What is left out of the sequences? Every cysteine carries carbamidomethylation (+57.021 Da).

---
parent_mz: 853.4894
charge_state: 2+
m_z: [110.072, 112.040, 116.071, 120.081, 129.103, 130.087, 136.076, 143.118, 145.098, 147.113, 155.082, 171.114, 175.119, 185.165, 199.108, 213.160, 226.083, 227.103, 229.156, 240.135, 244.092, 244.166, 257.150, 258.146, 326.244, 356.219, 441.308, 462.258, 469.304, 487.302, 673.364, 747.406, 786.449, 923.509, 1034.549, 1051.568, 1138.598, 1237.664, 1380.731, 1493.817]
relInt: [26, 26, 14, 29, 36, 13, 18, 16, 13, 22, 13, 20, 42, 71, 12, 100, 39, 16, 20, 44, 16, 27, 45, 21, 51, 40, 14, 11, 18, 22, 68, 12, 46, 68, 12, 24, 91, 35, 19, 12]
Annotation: [(175.119, "y1 +R"), (487.302, "y4 +NVV"), (673.364, "y6 +GE"), (786.449, "y7 +L"), (923.509, "y8 +H"), (462.258, "y8^2"), (1051.568, "y9 +Q"), (1138.598, "y10 +S"), (1237.664, "y11 +V"), (1380.731, "y12 +E[+14.0157]"), (1493.817, "y13 +L"), (747.406, "y13^2"), (213.160, "b2 +LV"), (326.244, "b3 +L"), (469.304, "b4 +E[+14.0157]"), (1034.549, "y9-NH3"), (185.165, "a2"), (441.308, "a4"), (143.118, "LG-CO internal"), (171.114, "LG internal"), (226.083, "EN-H2O internal"), (229.156, "LE[+14.0157]-CO internal"), (244.092, "EN internal"), (257.150, "LE[+14.0157] internal"), (356.219, "VLE[+14.0157] internal"), (110.072, "immonium H")]
Rank 1: LVLE[+14.0157]VSQHLGENVVR
P(correct): 0.90
Modifications: methylation on E4
Elemental formula: C75H128N22O23
Error: +7.0 ppm
Backbone bonds with an ion: 10 of 14
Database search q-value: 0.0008
Observed mass: 1704.964 Da
Residues whose order the peaks leave open: L1-V2, G10-E11, N12-V14

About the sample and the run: Derived from Neurospora crassa. Recorded for this sample: strain: FGSC 2489; genotype: wild type; medium: Vogel's salts, pre-grown on 2% sucrose; treatment: cellobiose; dose: 0.5%; time: 2 minute. Enzymatic digestion was performed using trypsin. Spectra were acquired on Q Exactive.